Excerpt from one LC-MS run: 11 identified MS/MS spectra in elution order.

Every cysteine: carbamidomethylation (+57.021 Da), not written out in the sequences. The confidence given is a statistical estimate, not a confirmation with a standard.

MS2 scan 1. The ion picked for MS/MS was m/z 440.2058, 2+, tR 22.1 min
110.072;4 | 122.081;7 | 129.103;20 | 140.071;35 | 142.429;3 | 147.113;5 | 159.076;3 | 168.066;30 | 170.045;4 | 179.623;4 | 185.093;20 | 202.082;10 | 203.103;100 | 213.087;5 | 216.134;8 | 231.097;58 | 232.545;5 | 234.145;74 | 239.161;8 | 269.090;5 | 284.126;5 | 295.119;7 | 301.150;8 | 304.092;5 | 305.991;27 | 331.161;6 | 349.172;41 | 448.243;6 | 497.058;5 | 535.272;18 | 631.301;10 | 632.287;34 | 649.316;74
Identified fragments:
147.113 → y1
234.145 → y2
349.172 → y3
448.243 → y4
535.272 → y5
649.316 → y6
231.097 → b2
129.103 → y1-H2O
216.134 → y2-H2O
331.161 → y3-H2O
631.301 → y6-H2O
632.287 → y6-NH3
213.087 → b2-H2O
203.103 → a2
202.082 → int NS
301.150 → int NSV
Suggested sequence: TENSVDSK - 99%
Modifications: none
Formula: C34H58N10O17
From protein: Caspase-3 (CASP3, P42574)
Position in protein: 4-11
Protein's organism: Homo sapiens

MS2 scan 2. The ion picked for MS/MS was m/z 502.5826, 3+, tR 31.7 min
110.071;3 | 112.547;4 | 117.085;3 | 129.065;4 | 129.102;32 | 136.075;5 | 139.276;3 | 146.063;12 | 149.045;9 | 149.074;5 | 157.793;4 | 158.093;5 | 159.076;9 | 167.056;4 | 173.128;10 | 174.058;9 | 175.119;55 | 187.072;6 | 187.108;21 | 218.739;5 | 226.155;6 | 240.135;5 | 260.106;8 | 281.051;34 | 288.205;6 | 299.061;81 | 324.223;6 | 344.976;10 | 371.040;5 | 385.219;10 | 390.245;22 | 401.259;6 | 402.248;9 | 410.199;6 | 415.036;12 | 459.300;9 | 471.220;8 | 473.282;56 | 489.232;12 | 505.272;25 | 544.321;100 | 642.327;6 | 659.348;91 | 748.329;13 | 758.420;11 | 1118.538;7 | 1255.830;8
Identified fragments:
175.119 → y1
288.205 → y2
402.248 → y3
473.282 → y4
544.321 → y5
659.348 → y6
758.420 → y7
1118.538 → y11
748.329 → b7
158.093 → y1-NH3
385.219 → y3-NH3
642.327 → y6-NH3
159.076 → int GT
187.072 → int DA
Suggested sequence: [Carbamyl]-TSRSGTDVDAANLR - 99%
Modifications: carbamylation on the N-terminus
Formula: C58H100N22O25
From protein: Caspase-3 (CASP3, P42574)
Position in protein: 62-75
Protein's organism: Homo sapiens

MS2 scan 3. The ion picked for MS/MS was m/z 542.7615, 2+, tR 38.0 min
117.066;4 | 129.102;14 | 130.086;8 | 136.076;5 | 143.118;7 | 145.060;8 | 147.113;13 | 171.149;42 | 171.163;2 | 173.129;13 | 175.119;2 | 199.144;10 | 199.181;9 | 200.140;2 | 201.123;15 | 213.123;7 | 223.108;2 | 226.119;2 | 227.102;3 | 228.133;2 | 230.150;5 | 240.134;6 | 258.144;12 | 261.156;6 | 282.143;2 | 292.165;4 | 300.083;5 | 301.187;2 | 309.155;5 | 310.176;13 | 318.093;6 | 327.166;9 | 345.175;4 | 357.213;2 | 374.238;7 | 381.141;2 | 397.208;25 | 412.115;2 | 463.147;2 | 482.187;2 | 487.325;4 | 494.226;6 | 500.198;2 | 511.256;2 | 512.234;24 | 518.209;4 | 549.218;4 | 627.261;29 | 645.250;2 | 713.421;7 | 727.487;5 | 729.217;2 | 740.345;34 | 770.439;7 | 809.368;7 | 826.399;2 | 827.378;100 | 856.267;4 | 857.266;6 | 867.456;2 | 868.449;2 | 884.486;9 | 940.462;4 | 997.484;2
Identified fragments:
147.113 → y1
310.176 → y2
397.208 → y3
512.234 → y4
627.261 → y5
740.345 → y6
827.378 → y7
940.462 → y8
997.484 → y9
145.060 → b2
258.144 → b3
345.175 → b4
129.102 → y1-H2O
130.086 → y1-NH3
292.165 → y2-H2O
494.226 → y4-H2O
809.368 → y7-H2O
240.134 → b3-H2O
327.166 → b4-H2O
117.066 → a2
230.150 → a3
173.129 → int IS-CO
201.123 → int IS
300.083 → int DN[Deamidated]S-H2O
318.093 → int DN[Deamidated]S
136.076 → Y immonium
Suggested sequence: SGISLDN[Deamidated]SYK - 99%
Modifications: deamidation on N7
Formula: C46H73N11O19
From protein: Caspase-3 (CASP3, P42574)
Position in protein: 29-38
Protein's organism: Homo sapiens

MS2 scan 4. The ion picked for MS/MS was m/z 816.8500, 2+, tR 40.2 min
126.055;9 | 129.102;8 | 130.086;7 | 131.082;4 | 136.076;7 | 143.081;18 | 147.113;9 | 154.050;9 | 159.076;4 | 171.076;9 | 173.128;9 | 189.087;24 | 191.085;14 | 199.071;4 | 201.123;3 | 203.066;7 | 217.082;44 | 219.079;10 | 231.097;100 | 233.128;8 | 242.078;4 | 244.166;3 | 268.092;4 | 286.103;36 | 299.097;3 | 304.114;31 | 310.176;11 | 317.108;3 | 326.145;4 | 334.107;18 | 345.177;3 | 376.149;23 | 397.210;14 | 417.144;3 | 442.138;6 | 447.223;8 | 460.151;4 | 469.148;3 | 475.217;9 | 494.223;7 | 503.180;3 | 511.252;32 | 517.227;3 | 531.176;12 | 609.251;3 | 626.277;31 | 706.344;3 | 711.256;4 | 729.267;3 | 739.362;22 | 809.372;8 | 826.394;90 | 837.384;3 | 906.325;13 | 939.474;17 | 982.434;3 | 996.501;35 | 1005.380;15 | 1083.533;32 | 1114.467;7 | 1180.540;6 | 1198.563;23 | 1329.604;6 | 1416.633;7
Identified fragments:
147.113 → y1
310.176 → y2
397.210 → y3
511.252 → y4
626.277 → y5
739.362 → y6
826.394 → y7
939.474 → y8
996.501 → y9
1083.533 → y10
1198.563 → y11
1329.604 → y12
1416.633 → y13
217.082 → b2
304.114 → b3
129.102 → y1-H2O
130.086 → y1-NH3
494.223 → y4-NH3
609.251 → y5-NH3
809.372 → y7-NH3
1180.540 → y11-H2O
199.071 → b2-H2O
286.103 → b3-H2O
417.144 → b4-H2O
189.087 → a2
173.128 → int IS-CO
191.085 → int SM-CO
201.123 → int IS
203.066 → int DS
219.079 → int SM
299.097 → int DNS-H2O
317.108 → int DNS
334.107 → int SMD
345.177 → int SGIS
136.076 → Y immonium
Suggested sequence: SESMDSGISLDNSYK - 90%
Modifications: none
Formula: C66H105N17O29S
From protein: Caspase-3 (CASP3, P42574)
Position in protein: 24-38
Protein's organism: Homo sapiens

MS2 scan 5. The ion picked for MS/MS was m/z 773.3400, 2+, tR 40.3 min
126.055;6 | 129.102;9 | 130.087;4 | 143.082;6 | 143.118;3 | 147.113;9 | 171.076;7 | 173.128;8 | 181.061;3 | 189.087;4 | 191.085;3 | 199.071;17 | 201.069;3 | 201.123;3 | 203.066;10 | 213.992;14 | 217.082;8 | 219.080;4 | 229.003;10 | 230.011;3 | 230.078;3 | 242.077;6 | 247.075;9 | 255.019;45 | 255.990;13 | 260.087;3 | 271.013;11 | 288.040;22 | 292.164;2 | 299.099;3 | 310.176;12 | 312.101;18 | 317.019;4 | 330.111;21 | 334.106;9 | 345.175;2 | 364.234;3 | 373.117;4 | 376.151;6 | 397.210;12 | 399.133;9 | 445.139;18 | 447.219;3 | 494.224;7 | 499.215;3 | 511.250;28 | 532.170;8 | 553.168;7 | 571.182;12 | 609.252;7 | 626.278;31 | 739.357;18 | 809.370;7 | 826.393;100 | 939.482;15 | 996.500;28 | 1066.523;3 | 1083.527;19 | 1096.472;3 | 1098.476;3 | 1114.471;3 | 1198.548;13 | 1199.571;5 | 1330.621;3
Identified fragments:
147.113 → y1
310.176 → y2
397.210 → y3
511.250 → y4
626.278 → y5
739.357 → y6
826.393 → y7
939.482 → y8
996.500 → y9
1083.527 → y10
1198.548 → y11
217.082 → b2
129.102 → y1-H2O
130.087 → y1-NH3
292.164 → y2-H2O
494.224 → y4-NH3
609.252 → y5-NH3
809.370 → y7-NH3
199.071 → b2-H2O
330.111 → b3-H2O
445.139 → b4-H2O
532.170 → b5-H2O
189.087 → a2
173.128 → int IS-CO
191.085 → int SM-CO
201.069 → int SM-H2O
201.123 → int IS
203.066 → int DS
219.080 → int SM
230.078 → int DN
242.077 → int DSG-H2O
247.075 → int MD
260.087 → int DSG
334.106 → int SMD
345.175 → int SGIS
Suggested sequence: ESMDSGISLDNSYK - 99%
Modifications: none
Formula: C63H100N16O27S
From protein: Caspase-3 (CASP3, P42574)
Position in protein: 25-38
Protein's organism: Homo sapiens

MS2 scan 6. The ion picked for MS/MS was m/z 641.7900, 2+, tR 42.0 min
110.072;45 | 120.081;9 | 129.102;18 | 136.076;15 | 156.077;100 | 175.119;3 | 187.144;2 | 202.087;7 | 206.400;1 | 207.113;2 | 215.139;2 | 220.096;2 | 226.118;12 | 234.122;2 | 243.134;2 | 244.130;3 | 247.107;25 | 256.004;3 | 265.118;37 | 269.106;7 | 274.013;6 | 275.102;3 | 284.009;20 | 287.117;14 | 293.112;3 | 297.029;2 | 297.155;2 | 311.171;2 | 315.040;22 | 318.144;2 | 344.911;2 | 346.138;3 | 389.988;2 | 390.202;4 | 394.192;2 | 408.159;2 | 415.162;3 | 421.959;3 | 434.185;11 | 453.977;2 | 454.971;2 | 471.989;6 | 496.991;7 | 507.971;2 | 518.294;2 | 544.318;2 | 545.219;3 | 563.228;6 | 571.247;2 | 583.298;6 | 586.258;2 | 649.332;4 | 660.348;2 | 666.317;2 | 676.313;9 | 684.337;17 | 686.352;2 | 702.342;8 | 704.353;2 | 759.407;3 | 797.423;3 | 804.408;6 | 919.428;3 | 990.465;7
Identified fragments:
156.077 → y1
287.117 → y2
434.185 → y3
563.228 → y4
676.313 → y5
804.408 → y6
919.428 → y7
990.465 → y8
293.112 → b2
269.106 → y2-H2O
545.219 → y4-H2O
394.192 → y6-NH3^2
275.102 → b2-H2O
346.138 → b3-H2O
702.342 → b6-H2O
265.118 → a2
215.139 → int LE-CO
243.134 → int LE
244.130 → int DK
390.202 → int LEF
408.159 → int EFM
518.294 → int KLEF
110.072 → H immonium
120.081 → F immonium
136.076 → Y immonium
Suggested sequence: Q[Deamidated]YADKLEFMH - 99%
Modifications: deamidation on Q1
Formula: C58H83N13O18S
From protein: Caspase-3 (CASP3, P42574)
Position in protein: 225-234
Protein's organism: Homo sapiens

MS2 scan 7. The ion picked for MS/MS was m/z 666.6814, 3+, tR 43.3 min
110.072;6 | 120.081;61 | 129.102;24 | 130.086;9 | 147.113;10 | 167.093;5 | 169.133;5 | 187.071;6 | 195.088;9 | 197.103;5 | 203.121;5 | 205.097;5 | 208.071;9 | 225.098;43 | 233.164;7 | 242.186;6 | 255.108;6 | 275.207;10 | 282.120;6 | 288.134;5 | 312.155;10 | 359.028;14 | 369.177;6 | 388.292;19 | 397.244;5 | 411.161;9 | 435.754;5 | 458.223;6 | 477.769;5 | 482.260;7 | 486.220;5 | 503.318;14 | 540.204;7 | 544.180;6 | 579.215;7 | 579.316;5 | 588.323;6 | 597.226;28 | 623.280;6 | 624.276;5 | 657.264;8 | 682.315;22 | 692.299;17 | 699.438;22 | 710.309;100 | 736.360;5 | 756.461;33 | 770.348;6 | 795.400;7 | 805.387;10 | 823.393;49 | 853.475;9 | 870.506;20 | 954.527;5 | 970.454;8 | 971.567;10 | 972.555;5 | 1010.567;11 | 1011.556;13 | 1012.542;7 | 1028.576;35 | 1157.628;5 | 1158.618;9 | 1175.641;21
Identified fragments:
147.113 → y1
275.207 → y2
388.292 → y3
503.318 → y4
699.438 → y6
756.461 → y7
870.506 → y8
435.754 → y8^2
1028.576 → y10
1175.641 → y11
588.323 → y11^2
225.098 → b2
282.120 → b3
411.161 → b4
540.204 → b5
597.226 → b6
710.309 → b7
823.393 → b8
970.454 → b9
129.102 → y1-H2O
130.086 → y1-NH3
853.475 → y8-NH3
954.527 → y9-NH3
477.769 → y9-NH3^2
1010.567 → y10-H2O
1157.628 → y11-H2O
1158.618 → y11-NH3
579.316 → y11-H2O^2
579.215 → b6-H2O
692.299 → b7-H2O
805.387 → b8-H2O
197.103 → a2
682.315 → a7
795.400 → a8
167.093 → int HG-CO
187.071 → int GE
195.088 → int HG
205.097 → int FG
242.186 → int LK
312.155 → int PVD
369.177 → int GPVD
110.072 → H immonium
120.081 → F immonium
Suggested sequence: SHGEEGIIFGTNGPVDLKK - 99%
Modifications: none
Formula: C88H140N24O29
From protein: Caspase-3 (CASP3, P42574)
Position in protein: 120-138
Protein's organism: Homo sapiens

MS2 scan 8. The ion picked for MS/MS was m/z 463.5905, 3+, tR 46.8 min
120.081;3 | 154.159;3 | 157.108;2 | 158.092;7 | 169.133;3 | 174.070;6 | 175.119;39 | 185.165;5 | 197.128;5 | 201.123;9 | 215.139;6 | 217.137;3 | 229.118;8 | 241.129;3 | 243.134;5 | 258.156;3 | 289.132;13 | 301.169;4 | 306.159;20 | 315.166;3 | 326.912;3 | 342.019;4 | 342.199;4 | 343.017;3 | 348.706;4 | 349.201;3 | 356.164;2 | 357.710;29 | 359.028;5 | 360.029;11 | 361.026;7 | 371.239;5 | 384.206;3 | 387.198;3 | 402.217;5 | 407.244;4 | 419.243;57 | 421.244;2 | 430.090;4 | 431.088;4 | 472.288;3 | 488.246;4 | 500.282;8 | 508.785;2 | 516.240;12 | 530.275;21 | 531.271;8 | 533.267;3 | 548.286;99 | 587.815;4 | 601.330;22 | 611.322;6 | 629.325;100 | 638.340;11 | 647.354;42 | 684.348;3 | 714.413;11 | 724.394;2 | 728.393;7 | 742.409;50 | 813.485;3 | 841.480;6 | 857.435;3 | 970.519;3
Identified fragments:
175.119 → y1
306.159 → y2
419.243 → y3
548.286 → y4
647.354 → y5
587.815 → y9^2
638.340 → y10^2
215.139 → b2
371.239 → b3
500.282 → b4
629.325 → b5
315.166 → b5^2
742.409 → b6
841.480 → b7
421.244 → b7^2
970.519 → b8
157.108 → y1-H2O
158.092 → y1-NH3
289.132 → y2-NH3
402.217 → y3-NH3
530.275 → y4-H2O
197.128 → b2-H2O
724.394 → b6-H2O
472.288 → a4
601.330 → a5
714.413 → a6
813.485 → a7
201.123 → int VE-CO
229.118 → int VE
243.134 → int EI
258.156 → int TR
387.198 → int TRE
516.240 → int TREE
Suggested sequence: LTREEIVELMR - 99%
Modifications: none
Formula: C59H105N17O19S
From protein: Caspase-3 (CASP3, P42574)
Position in protein: 91-101
Protein's organism: Homo sapiens

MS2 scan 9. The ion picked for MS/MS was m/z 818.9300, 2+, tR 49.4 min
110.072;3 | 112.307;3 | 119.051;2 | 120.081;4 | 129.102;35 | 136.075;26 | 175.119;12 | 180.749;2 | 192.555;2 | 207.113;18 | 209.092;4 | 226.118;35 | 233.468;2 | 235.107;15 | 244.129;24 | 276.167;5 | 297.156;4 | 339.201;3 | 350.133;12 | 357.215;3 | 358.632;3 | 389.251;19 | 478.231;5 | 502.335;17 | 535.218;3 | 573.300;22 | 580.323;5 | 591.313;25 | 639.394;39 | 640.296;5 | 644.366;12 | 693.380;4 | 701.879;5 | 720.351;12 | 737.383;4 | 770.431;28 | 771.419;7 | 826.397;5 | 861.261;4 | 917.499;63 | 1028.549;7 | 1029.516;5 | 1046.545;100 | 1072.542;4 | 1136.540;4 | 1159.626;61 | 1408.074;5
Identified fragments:
175.119 → y1
276.167 → y2
389.251 → y3
502.335 → y4
639.394 → y5
770.431 → y6
917.499 → y7
1046.545 → y8
1159.626 → y9
580.323 → y9^2
644.366 → y10^2
701.879 → y11^2
235.107 → b2
350.133 → b3
478.231 → b4
591.313 → b5
720.351 → b6
1029.516 → y8-NH3
573.300 → b5-H2O
207.113 → a2
244.129 → int DK
357.215 → int DKL
110.072 → H immonium
120.081 → F immonium
136.075 → Y immonium
Suggested sequence: YADKLEFMHILTR - 99%
Modifications: none
Formula: C75H117N19O20S
From protein: Caspase-3 (CASP3, P42574)
Position in protein: 226-238
Protein's organism: Homo sapiens

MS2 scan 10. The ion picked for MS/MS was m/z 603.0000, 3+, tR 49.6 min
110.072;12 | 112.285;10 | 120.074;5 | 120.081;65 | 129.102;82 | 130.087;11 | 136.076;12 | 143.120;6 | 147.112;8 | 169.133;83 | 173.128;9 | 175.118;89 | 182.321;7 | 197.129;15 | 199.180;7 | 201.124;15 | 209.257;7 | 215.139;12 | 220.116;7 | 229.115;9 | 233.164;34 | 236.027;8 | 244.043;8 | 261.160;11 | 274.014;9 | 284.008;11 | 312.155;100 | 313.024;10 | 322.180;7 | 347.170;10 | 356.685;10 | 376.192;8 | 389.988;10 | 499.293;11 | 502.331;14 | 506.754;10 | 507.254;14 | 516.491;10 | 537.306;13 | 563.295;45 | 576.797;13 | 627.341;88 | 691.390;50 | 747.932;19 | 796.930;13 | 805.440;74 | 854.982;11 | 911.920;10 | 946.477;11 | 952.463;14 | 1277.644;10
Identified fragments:
175.118 → y1
347.170 → y3
506.754 → y8^2
563.295 → y9^2
627.341 → y10^2
691.390 → y11^2
747.932 → y12^2
805.440 → y13^2
854.982 → y14^2
197.129 → b2
312.155 → b3
796.930 → y13-NH3^2
169.133 → a2
215.139 → int IT
120.081 → F immonium
507.254 → y8^2 M+1
Suggested sequence: PVDLKKITNFFRGDR with an M+1 precursor - 90%
Modifications: none
Formula: C82H132N24O22
From protein: Caspase-3 (CASP3, P42574)
Position in protein: 133-147
Protein's organism: Homo sapiens

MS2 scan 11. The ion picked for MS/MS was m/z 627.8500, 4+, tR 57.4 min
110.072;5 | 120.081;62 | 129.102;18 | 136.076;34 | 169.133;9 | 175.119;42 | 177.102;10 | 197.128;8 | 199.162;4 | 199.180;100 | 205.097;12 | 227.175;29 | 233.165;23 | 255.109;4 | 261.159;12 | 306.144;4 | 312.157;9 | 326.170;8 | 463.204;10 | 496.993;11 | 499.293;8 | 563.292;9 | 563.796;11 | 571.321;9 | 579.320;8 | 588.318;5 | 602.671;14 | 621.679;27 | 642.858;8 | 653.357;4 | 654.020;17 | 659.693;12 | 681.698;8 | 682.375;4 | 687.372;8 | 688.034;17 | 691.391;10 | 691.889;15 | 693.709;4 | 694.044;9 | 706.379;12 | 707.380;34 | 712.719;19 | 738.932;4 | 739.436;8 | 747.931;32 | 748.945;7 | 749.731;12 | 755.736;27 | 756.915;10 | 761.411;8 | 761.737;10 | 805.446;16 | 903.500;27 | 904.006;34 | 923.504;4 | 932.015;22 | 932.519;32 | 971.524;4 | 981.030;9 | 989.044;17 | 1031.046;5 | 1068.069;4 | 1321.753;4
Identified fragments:
175.119 → y1
563.292 → y9^2
691.391 → y11^2
747.931 → y12^2
805.446 → y13^2
903.500 → y15^2
602.671 → y15^3
932.015 → y16^2
621.679 → y16^3
989.044 → y17^2
659.693 → y17^3
1068.069 → y19^2
761.411 → y20^3
227.175 → b2
748.945 → b14^2
682.375 → y11-H2O^2
738.932 → y12-H2O^2
923.504 → y16-NH3^2
1031.046 → y18-NH3^2
199.180 → a2
169.133 → int PV-CO
177.102 → int FG-CO
197.128 → int PV
205.097 → int FG
233.165 → int IF-CO
261.159 → int IF
306.144 → int FGT
312.157 → int PVD
120.081 → F immonium
563.796 → y9^2 M+1
691.889 → y11^2 M+1
904.006 → y15^2 M+1
932.519 → y16^2 M+1
Suggested sequence: IIFGTNGPVDLKKITNFFRGDR - 99%
Modifications: none
Formula: C115H182N32O31
From protein: Caspase-3 (CASP3, P42574)
Position in protein: 126-147
Protein's organism: Homo sapiens

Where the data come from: The specimen is from Homo sapiens. Peptides were fragmented with HCD.